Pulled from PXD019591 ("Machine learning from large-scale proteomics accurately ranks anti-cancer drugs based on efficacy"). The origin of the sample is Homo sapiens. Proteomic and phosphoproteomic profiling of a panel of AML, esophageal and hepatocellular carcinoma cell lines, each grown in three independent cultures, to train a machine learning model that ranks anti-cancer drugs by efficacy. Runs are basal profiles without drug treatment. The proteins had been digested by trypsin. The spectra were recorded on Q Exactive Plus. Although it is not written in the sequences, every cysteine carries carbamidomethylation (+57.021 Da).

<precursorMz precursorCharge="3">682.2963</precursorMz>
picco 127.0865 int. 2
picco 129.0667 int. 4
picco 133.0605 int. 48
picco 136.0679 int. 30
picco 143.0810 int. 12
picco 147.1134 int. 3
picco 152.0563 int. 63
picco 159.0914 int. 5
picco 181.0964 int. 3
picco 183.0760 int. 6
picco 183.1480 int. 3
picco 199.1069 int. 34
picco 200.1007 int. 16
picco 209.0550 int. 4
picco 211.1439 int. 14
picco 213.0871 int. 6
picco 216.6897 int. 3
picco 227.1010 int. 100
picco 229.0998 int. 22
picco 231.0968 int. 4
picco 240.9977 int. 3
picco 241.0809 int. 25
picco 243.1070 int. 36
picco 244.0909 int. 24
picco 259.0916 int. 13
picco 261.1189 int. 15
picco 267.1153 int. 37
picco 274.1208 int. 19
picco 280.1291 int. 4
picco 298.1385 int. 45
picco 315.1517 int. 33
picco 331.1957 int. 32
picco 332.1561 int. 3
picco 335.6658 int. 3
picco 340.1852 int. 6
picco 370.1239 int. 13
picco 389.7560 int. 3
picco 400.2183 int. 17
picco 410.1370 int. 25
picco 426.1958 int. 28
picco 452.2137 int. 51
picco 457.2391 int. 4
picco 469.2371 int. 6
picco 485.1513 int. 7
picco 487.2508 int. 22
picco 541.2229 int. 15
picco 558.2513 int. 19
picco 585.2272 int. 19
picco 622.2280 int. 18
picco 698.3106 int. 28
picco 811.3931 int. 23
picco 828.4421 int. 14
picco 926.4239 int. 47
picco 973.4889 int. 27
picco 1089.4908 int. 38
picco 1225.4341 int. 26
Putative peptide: EEEEEIHS(+79.97)PTLLPEAQN
Confidence in the match: moderate
Not ruled out: EEEEEIHSPT(+79.97)LLPEAQN - very low
Protein: Protein lin-28 homolog A (LIN28A, Q9H9Z2)
Location: 193-209
Precursor neutral mass: 2043.867 Da
What each peak is (best match):
mz,ion
133.0605,y1
231.0968,a2
241.0809,b2-H2O
243.1070,y2-H2O
244.0909,y2-NH3
259.0916,b2
261.1189,y2
332.1561,y3
370.1239,b3-H2O
541.2229,y5-NH3
558.2513,y5
622.2280,b10-H2O++